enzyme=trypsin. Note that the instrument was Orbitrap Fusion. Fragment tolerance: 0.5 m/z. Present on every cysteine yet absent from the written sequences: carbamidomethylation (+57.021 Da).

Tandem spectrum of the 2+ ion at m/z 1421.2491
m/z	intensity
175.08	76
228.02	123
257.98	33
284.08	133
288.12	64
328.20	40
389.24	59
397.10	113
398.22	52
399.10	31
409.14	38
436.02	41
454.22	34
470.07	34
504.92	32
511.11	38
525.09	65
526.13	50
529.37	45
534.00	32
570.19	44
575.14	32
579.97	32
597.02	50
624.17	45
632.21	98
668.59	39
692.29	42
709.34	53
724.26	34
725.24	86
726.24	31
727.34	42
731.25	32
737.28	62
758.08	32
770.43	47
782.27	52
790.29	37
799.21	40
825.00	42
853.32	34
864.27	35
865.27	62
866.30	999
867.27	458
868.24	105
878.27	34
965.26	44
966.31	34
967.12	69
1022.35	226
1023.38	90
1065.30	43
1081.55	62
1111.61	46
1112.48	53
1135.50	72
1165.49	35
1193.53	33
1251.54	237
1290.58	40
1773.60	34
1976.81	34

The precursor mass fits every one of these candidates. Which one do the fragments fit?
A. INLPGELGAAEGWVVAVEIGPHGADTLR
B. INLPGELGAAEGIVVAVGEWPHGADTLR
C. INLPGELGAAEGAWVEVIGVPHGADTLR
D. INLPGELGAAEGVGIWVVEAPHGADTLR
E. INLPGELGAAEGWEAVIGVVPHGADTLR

Candidate C. Counting the matched b and y ions gives 14 for A, 13 for B, 18 for C, 15 for D and 14 for E.

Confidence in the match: 99%
Fragment annotation: y1 (175.08); b2 (228.02); y2 (288.12); y3 (389.24); y5 (575.14); b6 (624.17); y6 (632.21); a7 (709.34); b7 (737.28); y15 2+ (825.00); b9 (865.27); y8 (866.30); y8 isotope (867.27); y9 (965.26); y9 isotope (966.31); y10 (1022.35); y10 isotope (1023.38); b11 (1065.30); y11 (1135.50); a13 (1165.49); b13 (1193.53); y25 2+ (1251.54); y19 (1976.81)